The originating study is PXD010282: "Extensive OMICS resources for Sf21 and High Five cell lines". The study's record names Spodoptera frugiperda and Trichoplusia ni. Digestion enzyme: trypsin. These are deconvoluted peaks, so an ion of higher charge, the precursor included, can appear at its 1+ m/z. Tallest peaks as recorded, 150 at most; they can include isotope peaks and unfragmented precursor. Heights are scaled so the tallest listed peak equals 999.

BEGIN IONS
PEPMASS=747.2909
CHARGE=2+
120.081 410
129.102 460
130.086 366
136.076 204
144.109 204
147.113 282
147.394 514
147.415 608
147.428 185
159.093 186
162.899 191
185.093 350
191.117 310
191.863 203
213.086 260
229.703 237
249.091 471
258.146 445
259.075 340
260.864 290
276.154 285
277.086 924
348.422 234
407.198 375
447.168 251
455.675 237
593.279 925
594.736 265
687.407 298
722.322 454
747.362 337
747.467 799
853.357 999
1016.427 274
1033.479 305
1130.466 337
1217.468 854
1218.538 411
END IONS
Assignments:
y1 +K: 147.113
y2 +E: 276.154
y3 +M: 407.198
y4 +W: 593.279
y5 +E: 722.322
y6 +M: 853.357
y7 +Y: 1016.427
y8 +N: 1130.466
b2 +M(+15.99)E: 277.086
y1-H2O: 129.102
y1-NH3: 130.086
y2-H2O: 258.146
b2-CH4SO: 213.086
b2-H2O: 259.075
a2: 249.091
int(MEW): 447.168
immonium Y: 136.076
immonium W: 159.093
Sequence: M(+15.99)ESNYMEWMEK - near certain, 99%
Formula: C63H92N14O22S3
Mass error: -0.0 ppm
Matched intensity: 52%
Backbone bonds with an ion: 9 of 10
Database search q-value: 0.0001
Precursor neutral mass: 1492.567 Da